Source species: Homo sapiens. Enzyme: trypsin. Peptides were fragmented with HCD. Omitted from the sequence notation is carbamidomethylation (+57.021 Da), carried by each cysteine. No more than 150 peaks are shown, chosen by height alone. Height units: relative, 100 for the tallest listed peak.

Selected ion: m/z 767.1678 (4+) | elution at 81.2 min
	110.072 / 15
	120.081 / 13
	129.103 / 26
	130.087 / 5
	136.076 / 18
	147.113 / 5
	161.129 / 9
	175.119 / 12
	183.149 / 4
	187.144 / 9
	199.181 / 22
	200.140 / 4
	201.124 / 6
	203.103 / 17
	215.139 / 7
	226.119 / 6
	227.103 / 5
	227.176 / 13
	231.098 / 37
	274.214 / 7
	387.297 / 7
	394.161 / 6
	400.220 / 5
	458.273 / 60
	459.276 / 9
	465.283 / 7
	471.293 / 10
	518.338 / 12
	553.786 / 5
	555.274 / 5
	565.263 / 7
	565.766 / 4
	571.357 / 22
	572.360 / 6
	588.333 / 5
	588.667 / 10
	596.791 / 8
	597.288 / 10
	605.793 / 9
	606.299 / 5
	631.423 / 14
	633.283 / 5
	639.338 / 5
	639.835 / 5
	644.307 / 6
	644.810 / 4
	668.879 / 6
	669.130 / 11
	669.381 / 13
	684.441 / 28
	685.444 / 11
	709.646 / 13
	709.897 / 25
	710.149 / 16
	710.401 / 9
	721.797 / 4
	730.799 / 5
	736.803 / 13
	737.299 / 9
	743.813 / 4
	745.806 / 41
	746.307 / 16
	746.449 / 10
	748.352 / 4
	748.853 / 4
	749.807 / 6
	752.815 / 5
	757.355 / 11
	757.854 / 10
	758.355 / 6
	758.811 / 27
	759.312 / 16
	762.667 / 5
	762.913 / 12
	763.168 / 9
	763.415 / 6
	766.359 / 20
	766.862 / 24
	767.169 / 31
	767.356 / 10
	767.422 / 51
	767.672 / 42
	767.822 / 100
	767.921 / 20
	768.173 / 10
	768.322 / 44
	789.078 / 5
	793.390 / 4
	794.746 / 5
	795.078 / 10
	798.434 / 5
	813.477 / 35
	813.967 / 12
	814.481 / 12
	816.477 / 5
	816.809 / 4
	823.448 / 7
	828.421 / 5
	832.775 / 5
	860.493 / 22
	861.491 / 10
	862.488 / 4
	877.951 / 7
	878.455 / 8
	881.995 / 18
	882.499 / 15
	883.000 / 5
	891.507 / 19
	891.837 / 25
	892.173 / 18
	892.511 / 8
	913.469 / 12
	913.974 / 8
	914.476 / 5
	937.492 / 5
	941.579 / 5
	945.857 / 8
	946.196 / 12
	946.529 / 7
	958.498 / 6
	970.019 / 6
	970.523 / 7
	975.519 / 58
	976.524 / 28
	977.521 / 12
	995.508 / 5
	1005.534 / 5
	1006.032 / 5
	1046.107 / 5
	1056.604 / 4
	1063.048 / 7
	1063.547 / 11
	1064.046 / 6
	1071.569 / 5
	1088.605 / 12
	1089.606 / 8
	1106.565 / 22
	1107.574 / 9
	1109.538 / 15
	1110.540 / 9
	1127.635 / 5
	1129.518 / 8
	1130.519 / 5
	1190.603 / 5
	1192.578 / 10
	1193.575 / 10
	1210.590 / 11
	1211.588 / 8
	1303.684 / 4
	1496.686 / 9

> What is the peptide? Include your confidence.
TEYPEKEVTLIHSQVALADKELLPSVR
Confidence in the match: 99%
Lower-ranked matches: n/a

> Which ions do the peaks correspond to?
* 110.072 = immonium H
* 136.076 = immonium Y
* 175.119 = y1
* 203.103 = a2
* 231.098 = b2
* 394.161 = b3
* 458.273 = y4
* 459.276 = y4 isotope
* 465.283 = internal TLIH
* 471.293 = y8²⁺
* 571.357 = y5
* 572.360 = y5 isotope
* 588.333 = y16³⁺
* 588.667 = y16³⁺ isotope
* 668.879 = y24⁴⁺
* 669.130 = y24⁴⁺ isotope
* 669.381 = y24⁴⁺ 2nd isotope
* 684.441 = y6
* 685.444 = y6 isotope
* 709.646 = y25⁴⁺
* 709.897 = y25⁴⁺ isotope
* 710.149 = y25⁴⁺ 2nd isotope
* 710.401 = y25⁴⁺ 3rd isotope
* 748.352 = b6
* 762.667 = p-H2O⁴⁺
* 762.913 = p-NH3⁴⁺
* 763.168 = p-NH3⁴⁺ isotope
* 763.415 = p-NH3⁴⁺ 2nd isotope
* 767.169 = p⁴⁺
* 767.422 = p⁴⁺ isotope
* 767.672 = p⁴⁺ 2nd isotope
* 767.921 = p⁴⁺ 3rd isotope
* 794.746 = b21³⁺
* 795.078 = b21³⁺ isotope
* 813.477 = y7
* 814.481 = y7 isotope
* 828.421 = b14²⁺
* 877.951 = b15²⁺
* 878.455 = b15²⁺ isotope
* 881.995 = y16²⁺
* 882.499 = y16²⁺ isotope
* 883.000 = y16²⁺ 2nd isotope
* 891.507 = y24³⁺
* 891.837 = y24³⁺ isotope
* 892.173 = y24³⁺ 2nd isotope
* 892.511 = y24³⁺ 3rd isotope
* 913.469 = b16²⁺
* 913.974 = b16²⁺ isotope
* 914.476 = b16²⁺ 2nd isotope
* 941.579 = y8
* 945.857 = y25³⁺
* 946.196 = y25³⁺ isotope
* 946.529 = y25³⁺ 2nd isotope
* 970.019 = b17²⁺
* 970.523 = b17²⁺ isotope
* 1005.534 = b18²⁺
* 1006.032 = b18²⁺ isotope
* 1056.604 = y9
* 1063.048 = b19²⁺
* 1063.547 = b19²⁺ isotope
* 1064.046 = b19²⁺ 2nd isotope
* 1127.635 = y10
* 1190.603 = b10
* 1303.684 = b11